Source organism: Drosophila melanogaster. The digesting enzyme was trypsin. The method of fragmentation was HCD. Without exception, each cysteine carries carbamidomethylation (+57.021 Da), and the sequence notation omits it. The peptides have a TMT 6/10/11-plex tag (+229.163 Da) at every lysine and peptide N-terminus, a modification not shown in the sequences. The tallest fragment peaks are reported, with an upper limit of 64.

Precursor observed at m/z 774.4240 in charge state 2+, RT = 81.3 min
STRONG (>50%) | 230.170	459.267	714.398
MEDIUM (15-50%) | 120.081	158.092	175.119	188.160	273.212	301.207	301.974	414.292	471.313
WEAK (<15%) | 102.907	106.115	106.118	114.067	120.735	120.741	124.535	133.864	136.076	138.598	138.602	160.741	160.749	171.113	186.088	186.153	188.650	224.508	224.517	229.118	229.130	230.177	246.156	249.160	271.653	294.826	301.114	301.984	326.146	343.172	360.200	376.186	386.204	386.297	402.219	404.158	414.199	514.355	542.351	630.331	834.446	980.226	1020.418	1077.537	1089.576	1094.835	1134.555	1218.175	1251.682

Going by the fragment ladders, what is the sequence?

The 2+ precursor at m/z 774.4240 corresponds to a neutral mass of 1546.833 Da.

y ladder, starting at 19.018 for water plus a proton, read from the C-terminus:
y1 175.119: +156.101 = R
y2 246.156: +71.037 = A
y3 360.200: +114.044 = N
y4 459.267: +99.067 = V
y? 834.446: +375.179 = a gap, left open
y? 1077.537: +243.091 = perhaps D + Q, or E + N, or G + W (order unknown)
y? 1134.555: +57.018 = G
Delta mass, final y ion to intact peptide (MH+): 413.29 = perhaps A + L/I, after taking off the terminal +229.16 (order unknown)

The b ladder begins at 1.007 (a proton) and is read from the N-terminus:
b1 301.207: +300.200 = A with the terminal +229.16
b2 414.292: +113.085 = L/I
b3 471.313: +57.021 = G
b4 542.351: +71.038 = A
b6 714.398: +172.047 = perhaps D + G (order unknown)
b? 1089.576: +375.178 = a gap, left open

These singly charged ions give only part of the sequence: ALGA[gap 172.047][gap 375.178]VNAR. Leu and Ile weigh the same, so both are written L.

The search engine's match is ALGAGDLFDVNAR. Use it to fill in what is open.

172.047 Da is GD, whose residues add up to 172.048.
375.178 Da is LFD, whose residues add up to 375.179.
Total: 1546.831 Da calculated, 1546.833 Da from the precursor.

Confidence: 99%
Peak assignments: 230.170 cleaved tag | 714.398 b(6) | 459.267 y(4) | 301.207 b(1) | 175.119 y(1) | 273.212 a(1) | 120.081 imm F | 158.092 y(1)-17 | 471.313 b(3) | 414.292 b(2) | 834.446 y(7) | 246.156 y(2) | 229.130 y(2)-17 | 301.114 internal GAGD | 343.172 y(3)-17 | 542.351 b(4) | 1089.576 b(9) | 171.113 internal LG | 186.088 internal NA | 386.297 a(2) | 1077.537 y(10) | 229.118 internal DL | 1134.555 y(11) | 360.200 y(3) | 514.355 a(4) | 376.186 internal DLF